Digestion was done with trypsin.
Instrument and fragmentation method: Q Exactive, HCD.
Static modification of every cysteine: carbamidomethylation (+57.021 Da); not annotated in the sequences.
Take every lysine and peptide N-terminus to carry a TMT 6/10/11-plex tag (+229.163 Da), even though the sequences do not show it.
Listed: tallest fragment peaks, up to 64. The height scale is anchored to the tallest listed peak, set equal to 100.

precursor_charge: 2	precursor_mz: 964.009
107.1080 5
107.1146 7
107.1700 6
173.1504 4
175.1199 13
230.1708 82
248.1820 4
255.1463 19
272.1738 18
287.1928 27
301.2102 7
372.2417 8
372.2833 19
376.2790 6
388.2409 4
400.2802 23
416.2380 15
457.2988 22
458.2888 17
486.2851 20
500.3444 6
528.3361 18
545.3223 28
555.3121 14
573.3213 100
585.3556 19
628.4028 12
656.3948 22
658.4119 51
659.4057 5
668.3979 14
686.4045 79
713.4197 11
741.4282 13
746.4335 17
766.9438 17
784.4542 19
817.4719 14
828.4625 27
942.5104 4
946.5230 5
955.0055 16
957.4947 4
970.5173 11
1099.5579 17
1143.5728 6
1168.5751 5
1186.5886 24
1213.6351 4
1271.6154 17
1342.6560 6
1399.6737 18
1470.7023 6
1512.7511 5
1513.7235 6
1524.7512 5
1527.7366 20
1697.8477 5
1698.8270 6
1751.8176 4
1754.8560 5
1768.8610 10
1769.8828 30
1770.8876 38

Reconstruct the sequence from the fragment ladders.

Precursor m/z 964.009 at 2+ works out to 1926.003 Da neutral mass.

We read the y series from the C-terminus, starting from water plus a proton (19.018):
y1 175.1199: +156.1021 = R
y2 272.1738: +97.0539 = P
y? 741.4282: +469.2544 = a gap of unknown composition
y? 828.4625: +87.0343 = S
y? 957.4947: +129.0322 = E
y? 1143.5728: +186.0781 = tentatively W, or A + D, or E + G, order unknown
y? 1271.6154: +128.0426 = tentatively Q, or A + G, order unknown
y? 1342.6560: +71.0406 = A
y? 1399.6737: +57.0177 = G
y? 1470.7023: +71.0286 = A
y? 1527.7366: +57.0343 = G
MH+ minus the last y ion: 399.27 = tentatively A + V, or G + L/I, after taking off the terminal +229.16, order unknown

Series: b; read from: N-terminus; start: a proton (1.007):
b1 287.1928: +286.1855 = G with the terminal +229.16
b2 400.2802: +113.0874 = L/I
b3 457.2988: +57.0186 = G
b4 528.3361: +71.0373 = A
b5 585.3556: +57.0195 = G
b6 656.3948: +71.0392 = A
b7 713.4197: +57.0249 = G
b8 784.4542: +71.0345 = A
b? 970.5173: +186.0631 = tentatively W, or A + D, or E + G, order unknown
b? 1099.5579: +129.0406 = E
b? 1186.5886: +87.0307 = S

So far the sequence reads GLGAGAGA(186.0631 Da)ES(469.2544 Da)PR, with masses in place of the unread parts. Each L may be isoleucine.

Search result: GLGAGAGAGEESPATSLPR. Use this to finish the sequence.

The gap of 186.0631 is GE, calculated 186.064.
The gap of 469.2544 is PATSL, calculated 469.254.
Whole peptide: calculated 1926.001 Da, measured 1926.003.

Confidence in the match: 0.99
Peaks accounted for: 175.1199 (y1); 272.1738 (y2); 741.4282 (y7); 828.4625 (y8); 957.4947 (y9); 1143.5728 (y11); 1271.6154 (y13); 1342.6560 (y14); 1399.6737 (y15); 1470.7023 (y16); 1527.7366 (y17); 287.1928 (b1); 400.2802 (b2); 457.2988 (b3); 528.3361 (b4); 585.3556 (b5); 656.3948 (b6); 713.4197 (b7); 784.4542 (b8); 970.5173 (b10); 1099.5579 (b11); 1186.5886 (b12); 255.1463 (y2-NH3); 1168.5751 (b12-H2O); 1524.7512 (b16-H2O); 372.2833 (a2); 500.3444 (a4); 628.4028 (a6); 955.0055 (prec-H2O++); 230.1708 (cleaved tag)